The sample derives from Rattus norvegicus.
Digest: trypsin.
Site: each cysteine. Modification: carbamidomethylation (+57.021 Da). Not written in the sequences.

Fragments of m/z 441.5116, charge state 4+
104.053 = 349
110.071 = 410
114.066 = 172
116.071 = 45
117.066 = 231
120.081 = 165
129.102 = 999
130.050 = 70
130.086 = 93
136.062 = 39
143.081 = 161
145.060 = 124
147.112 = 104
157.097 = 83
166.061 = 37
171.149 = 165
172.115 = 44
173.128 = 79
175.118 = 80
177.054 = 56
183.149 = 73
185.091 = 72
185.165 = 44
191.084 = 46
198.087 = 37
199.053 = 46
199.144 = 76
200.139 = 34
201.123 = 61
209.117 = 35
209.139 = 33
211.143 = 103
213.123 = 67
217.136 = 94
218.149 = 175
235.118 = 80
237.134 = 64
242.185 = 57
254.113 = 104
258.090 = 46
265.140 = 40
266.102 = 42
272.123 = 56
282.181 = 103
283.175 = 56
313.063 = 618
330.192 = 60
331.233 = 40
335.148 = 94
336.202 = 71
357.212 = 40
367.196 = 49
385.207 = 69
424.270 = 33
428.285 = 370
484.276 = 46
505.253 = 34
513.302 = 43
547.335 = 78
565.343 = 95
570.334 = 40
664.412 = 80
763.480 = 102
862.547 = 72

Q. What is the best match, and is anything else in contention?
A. GSMLKPSSLVVVHPLAK (prob. 99%)

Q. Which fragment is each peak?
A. immonium M at 104.053, immonium H at 110.071, a(2)+ at 117.066, y(1)-H2O+ at 129.102, y(1)-NH3+ at 130.086, b(2)+ at 145.060, y(1)+ at 147.112, y(2)-H2O+ at 200.139, y(2)-NH3+ at 201.123, y(2)+ at 218.149, int(PSS-H2O) at 254.113, b(3)-H2O+ at 258.090, int(PSS) at 272.123, int(PLA) at 282.181, y(5)++ at 283.175, y(3)+ at 331.233, int(VVH) at 336.202, int(PSSL) at 385.207, y(4)+ at 428.285, int(PSSLV) at 484.276, y(5)+ at 565.343, y(6)+ at 664.412, y(7)+ at 763.480, y(8)+ at 862.547

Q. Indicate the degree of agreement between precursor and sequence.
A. The calculated m/z equals 441.5117; accordingly, the error equals -0.1 ppm.